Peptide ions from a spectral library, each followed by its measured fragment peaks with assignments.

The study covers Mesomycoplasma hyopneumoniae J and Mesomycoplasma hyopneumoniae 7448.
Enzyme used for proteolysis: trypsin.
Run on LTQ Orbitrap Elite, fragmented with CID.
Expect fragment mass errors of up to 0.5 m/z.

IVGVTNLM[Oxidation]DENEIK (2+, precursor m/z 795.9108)
260.23 5 y(2)
270.17 9 b(3)
339.13 7
341.25 18
357.38 5
369.07 13
470.37 8 b(5)
503.22 9
504.27 5
549.38 8
561.37 5 y(9)++
567.42 15 b(6)-NH3
584.40 24 b(6)
585.23 5 b(6) isotope
612.09 23 y(10)++
616.31 8
632.43 15 y(5)
649.49 6
652.92 5
658.15 10
661.71 20 y(11)++
666.57 10
667.62 11
679.68 9
680.59 25 b(7)-NH3
681.57 24
682.89 20
683.53 16
686.24 6
690.07 58 y(12)++
696.47 7
697.52 9 b(7)
698.59 9
706.13 5
711.77 5
722.98 6
730.61 11
738.82 8
739.76 28
743.00 6
743.97 10
745.08 6
746.65 12
747.47 32 y(6)
748.35 8 y(6) isotope
755.44 7
760.70 6
763.76 18
764.69 13
771.09 5
774.20 14
776.67 6
778.18 22
779.14 21
781.67 6
784.19 9
785.72 7
786.82 24 prec-H2O++
787.50 20
827.86 7
830.36 6
838.69 12
844.34 10
847.30 5
859.29 11
860.54 6
865.56 6
877.65 5
890.59 5
892.22 11
894.48 49 y(7)
895.36 37
910.11 11
917.61 5
933.53 5
940.97 5
943.62 6
953.33 7
959.67 6 b(9)
1007.56 18 y(8)
1008.63 19
1027.48 7
1052.40 5
1083.54 5
1088.59 12 b(10)
1089.71 6 b(10) isotope
1102.45 5
1121.64 41 y(9)
1122.56 24 y(9) isotope
1125.45 5
1222.67 100 y(10)
1223.63 46 y(10) isotope
1315.72 6
1321.72 6 y(11)
1331.80 10 b(12)
1361.80 5 y(12)-NH3
1378.78 37 y(12)
1379.75 22 y(12) isotope
1444.78 11 b(13)
1445.83 9 b(13) isotope
Assignment confidence: 0.99